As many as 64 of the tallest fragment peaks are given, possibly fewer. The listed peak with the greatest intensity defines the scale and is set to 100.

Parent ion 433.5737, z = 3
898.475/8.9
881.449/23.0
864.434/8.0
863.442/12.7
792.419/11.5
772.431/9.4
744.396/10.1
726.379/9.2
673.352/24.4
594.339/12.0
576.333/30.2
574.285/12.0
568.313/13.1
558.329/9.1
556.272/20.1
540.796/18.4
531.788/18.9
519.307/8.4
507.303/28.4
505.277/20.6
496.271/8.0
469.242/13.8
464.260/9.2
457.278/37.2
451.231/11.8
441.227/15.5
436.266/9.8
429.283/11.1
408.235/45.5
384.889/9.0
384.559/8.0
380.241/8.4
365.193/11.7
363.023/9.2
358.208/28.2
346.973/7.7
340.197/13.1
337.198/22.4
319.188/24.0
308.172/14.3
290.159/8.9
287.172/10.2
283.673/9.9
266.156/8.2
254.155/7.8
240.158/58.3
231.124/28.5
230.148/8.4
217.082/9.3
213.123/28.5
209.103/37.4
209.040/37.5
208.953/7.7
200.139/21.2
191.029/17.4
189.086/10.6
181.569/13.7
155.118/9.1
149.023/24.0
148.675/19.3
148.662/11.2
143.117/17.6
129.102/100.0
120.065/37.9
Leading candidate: AKHAVSEGTKAVT
Reliability: 0.99
PTMs: none | Precursor error: +0.2 ppm | Share of listed intensity explained: 38% | Cleavages seen: 11 of 12 | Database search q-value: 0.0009 | Precursor neutral mass: 1297.699 Da | Specificity: one end was not made by the enzyme
Peak labels: 408.235 is b4+, 120.065 is y1+, 576.333 is y6+, 507.303 is b5+, 358.208 is GTKA internal, 319.188 is b3-H2O+, 881.449 is b9+, 337.198 is b3+, 200.139 is b2+, 505.277 is b10++, 531.788 is b11-H2O++, 540.796 is b11++, 441.227 is b9++, 308.172 is HAV internal, 863.442 is b9-H2O+, 594.339 is b6+, 792.419 is y8+, 287.172 is GTK internal, 436.266 is KHAV internal, 558.329 is y6-H2O+, 519.307 is y5+, 380.241 is a4+, 496.271 is b10-H2O++, 254.155 is b5++

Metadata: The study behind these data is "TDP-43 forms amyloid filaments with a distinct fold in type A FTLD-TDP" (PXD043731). The specimen is from Homo sapiens. Digestion was done with chymotrypsin. The spectra come from Orbitrap Eclipse, and fragmentation was by HCD.